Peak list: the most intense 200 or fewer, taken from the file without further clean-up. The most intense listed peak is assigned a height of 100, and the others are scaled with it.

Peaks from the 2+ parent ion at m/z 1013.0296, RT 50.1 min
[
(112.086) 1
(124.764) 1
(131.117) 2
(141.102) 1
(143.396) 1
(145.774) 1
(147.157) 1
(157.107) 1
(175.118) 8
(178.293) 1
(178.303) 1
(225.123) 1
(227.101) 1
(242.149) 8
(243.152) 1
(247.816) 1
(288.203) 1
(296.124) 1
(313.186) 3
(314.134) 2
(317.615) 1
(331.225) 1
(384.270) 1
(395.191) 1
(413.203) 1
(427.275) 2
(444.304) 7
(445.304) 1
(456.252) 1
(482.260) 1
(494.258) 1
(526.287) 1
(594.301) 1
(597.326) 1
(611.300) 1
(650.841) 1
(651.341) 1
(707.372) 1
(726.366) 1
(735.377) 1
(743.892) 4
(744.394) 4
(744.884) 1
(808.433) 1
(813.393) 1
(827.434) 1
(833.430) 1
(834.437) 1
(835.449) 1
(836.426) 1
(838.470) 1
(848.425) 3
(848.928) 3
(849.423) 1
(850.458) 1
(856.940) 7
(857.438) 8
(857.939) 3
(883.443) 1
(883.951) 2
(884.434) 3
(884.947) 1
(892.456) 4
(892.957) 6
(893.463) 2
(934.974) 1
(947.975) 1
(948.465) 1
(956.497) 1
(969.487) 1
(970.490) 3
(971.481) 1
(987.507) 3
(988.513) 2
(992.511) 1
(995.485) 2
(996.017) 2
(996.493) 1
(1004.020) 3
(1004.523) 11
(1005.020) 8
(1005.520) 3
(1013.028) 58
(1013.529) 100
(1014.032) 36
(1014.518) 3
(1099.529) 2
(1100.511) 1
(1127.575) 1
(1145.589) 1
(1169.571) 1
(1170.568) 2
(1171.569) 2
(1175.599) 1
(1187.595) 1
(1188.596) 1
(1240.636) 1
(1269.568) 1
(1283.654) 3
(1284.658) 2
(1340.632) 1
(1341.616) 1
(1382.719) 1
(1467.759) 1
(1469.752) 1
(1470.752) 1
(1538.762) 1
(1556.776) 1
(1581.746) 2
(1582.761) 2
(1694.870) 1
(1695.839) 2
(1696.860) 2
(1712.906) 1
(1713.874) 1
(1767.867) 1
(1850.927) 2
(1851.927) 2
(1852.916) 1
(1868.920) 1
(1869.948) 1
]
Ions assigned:
| m/z | ion |
|---|---|
| 175.12 | y1 |
| 331.23 | y2 |
| 444.30 | y3 |
| 850.46 | y6 |
| 987.51 | y7 |
| 1187.60 | y9 |
| 594.30 | y9^2+ |
| 650.84 | y10^2+ |
| 743.89 | y12^2+ |
| 1712.91 | y14 |
| 856.94 | y14^2+ |
| 892.46 | y15^2+ |
| 956.50 | y16^2+ |
| 242.15 | b2 |
| 313.19 | b3 |
| 838.47 | b8 |
| 1175.60 | b11 |
| 1581.75 | b14 |
| 1694.87 | b15 |
| 1850.93 | b16 |
| 157.11 | y1-H2O |
| 427.28 | y3-NH3 |
| 833.43 | y6-NH3 |
| 969.49 | y7-H2O |
| 970.49 | y7-NH3 |
| 1099.53 | y8-NH3 |
| 1169.57 | y9-H2O |
| 1170.57 | y9-NH3 |
| 1283.65 | y10-NH3 |
| 1382.72 | y11-NH3 |
| 1469.75 | y12-NH3 |
| 735.38 | y12-NH3^2+ |
| 1695.84 | y14-NH3 |
| 848.43 | y14-NH3^2+ |
| 883.44 | y15-H2O^2+ |
| 883.95 | y15-NH3^2+ |
| 947.98 | y16-NH3^2+ |
| 225.12 | b2-NH3 |
| 707.37 | b7-H2O |
| 1004.02 | precursor-H2O^2+ |
| 1004.52 | precursor-NH3^2+ |
| 1013.03 | precursor^2+ |
| 227.10 | internal-PE |
| 296.12 | internal-PES-H2O |
| 314.13 | internal-PES |
| 413.20 | internal-PESV |
| 526.29 | internal-PESVL |
| 597.33 | internal-PESVLA |
| 112.09 | imm R-NH3 |
| 243.15 | b2 isotope |
| 445.30 | y3 isotope |
| 651.34 | y10^2+ isotope |
| 744.39 | y12^2+ isotope |
| 834.44 | y6-NH3 isotope |
| 848.93 | y14-NH3^2+ isotope |
| 849.42 | y14-NH3^2+ 2nd isotope |
| 857.44 | y14^2+ isotope |
| 857.94 | y14^2+ 2nd isotope |
| 892.96 | y15^2+ isotope |
| 893.46 | y15^2+ 2nd isotope |
| 988.51 | y7 isotope |
| 1005.02 | precursor-NH3^2+ isotope |
| 1005.52 | precursor-NH3^2+ 2nd isotope |
| 1013.53 | precursor^2+ isotope |
| 1014.03 | precursor^2+ 2nd isotope |
| 1171.57 | y9-NH3 isotope |
| 1188.60 | y9 isotope |
| 1284.66 | y10-NH3 isotope |
| 1470.75 | y12-NH3 isotope |
| 1582.76 | b14 isotope |
| 1851.93 | b16 isotope |
| 1852.92 | b16 2nd isotope |
Rank 1: LQAPESVLAEHYQDLRR - 99%
Modifications: none; Formula: C88H141N27O28; Matched intensity: 87%; Bonds covered: 11 of 16; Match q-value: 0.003; From protein: Nucleoside diphosphate kinase, mitochondrial (NME4, O00746); Position in protein: 74-90; Measured neutral mass: 2024.045 Da; Residues the ladder does not order: P4-E5, S6-V7, A9-E10, Y12-D14

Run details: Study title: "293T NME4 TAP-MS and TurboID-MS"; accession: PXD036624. The sample was prepared from Homo sapiens. Sample details: strain: HEK293T; material: cells; treatment: bait: NME4. Peptides were produced with trypsin as the protease. Recorded with HCD fragmentation (instrument: Q Exactive HF).